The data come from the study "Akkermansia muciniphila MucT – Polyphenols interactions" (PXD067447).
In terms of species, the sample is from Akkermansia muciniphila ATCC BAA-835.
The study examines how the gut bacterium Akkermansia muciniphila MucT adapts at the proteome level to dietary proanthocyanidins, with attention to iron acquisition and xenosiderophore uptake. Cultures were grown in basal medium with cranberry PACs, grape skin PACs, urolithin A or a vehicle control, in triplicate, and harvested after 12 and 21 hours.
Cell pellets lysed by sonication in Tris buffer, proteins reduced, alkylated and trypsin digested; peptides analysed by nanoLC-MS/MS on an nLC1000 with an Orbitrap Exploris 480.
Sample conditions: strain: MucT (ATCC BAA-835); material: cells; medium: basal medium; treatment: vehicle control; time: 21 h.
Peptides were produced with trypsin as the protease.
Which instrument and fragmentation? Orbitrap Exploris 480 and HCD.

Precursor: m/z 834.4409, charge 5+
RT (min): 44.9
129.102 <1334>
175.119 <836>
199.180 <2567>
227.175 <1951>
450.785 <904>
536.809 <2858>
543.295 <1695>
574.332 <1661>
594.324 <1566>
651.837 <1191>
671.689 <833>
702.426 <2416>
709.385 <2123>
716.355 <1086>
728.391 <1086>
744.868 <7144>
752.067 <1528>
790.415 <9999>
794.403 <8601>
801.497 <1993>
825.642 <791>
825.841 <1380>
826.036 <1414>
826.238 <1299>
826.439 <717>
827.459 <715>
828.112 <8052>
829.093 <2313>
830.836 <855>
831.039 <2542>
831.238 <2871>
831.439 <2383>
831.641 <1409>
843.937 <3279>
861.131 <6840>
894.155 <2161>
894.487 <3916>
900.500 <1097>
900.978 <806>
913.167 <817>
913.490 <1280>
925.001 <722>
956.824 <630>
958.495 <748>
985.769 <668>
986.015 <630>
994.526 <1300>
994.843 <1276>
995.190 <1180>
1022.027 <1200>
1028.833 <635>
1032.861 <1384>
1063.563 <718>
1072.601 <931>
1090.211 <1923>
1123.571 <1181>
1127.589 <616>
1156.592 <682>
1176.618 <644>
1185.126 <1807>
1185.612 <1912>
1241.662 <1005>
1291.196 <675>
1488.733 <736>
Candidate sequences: {"TVNFVRRPDELRDELTALGADLVVGEDDGDVVKNTLAR": "probable, 90%"}
Formula: C178H295N53O62
Theoretical neutral mass: 4167.1560 Da
Precursor mass error: +2.9 ppm
Share of listed intensity explained: 76%
Cleavages seen: 18 of 37
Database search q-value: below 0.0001
Protein: enoyl-[acyl-carrier-protein] reductase (Amuc_1190, B2URD0)
Taxon: Akkermansia muciniphila
Labelled peaks:
m/z 790.415: b21^3
m/z 794.403: y15^2
m/z 828.112: b22^3
m/z 744.868: y14^2
m/z 861.131: b23^3
m/z 894.487: b24^3 iso1
m/z 843.937: y16^2
m/z 831.238: p-17^5 iso1
m/z 536.809: y10^2
m/z 831.039: p-17^5
m/z 702.426: y6
m/z 831.439: p-17^5 iso2
m/z 894.155: b24^3
m/z 709.385: b18^3
m/z 801.497: y7
m/z 1090.211: b30^3
m/z 1185.126: b21^2
m/z 543.295: b9^2
m/z 574.332: y5
m/z 594.324: y11^2
m/z 752.067: b20^3
m/z 831.641: p-17^5 iso3
m/z 1032.861: b28^3
m/z 994.526: b27^3
m/z 1022.027: y20^2
m/z 651.837: y12^2
m/z 716.355: y13^2
m/z 728.391: b19^3
m/z 1241.662: b22^2
m/z 450.785: y8^2
m/z 830.836: p-18^5
m/z 175.119: y1
m/z 671.689: b17^3
m/z 913.167: b25^3
m/z 1488.733: y14
m/z 1063.563: b18^2
m/z 1291.196: b23^2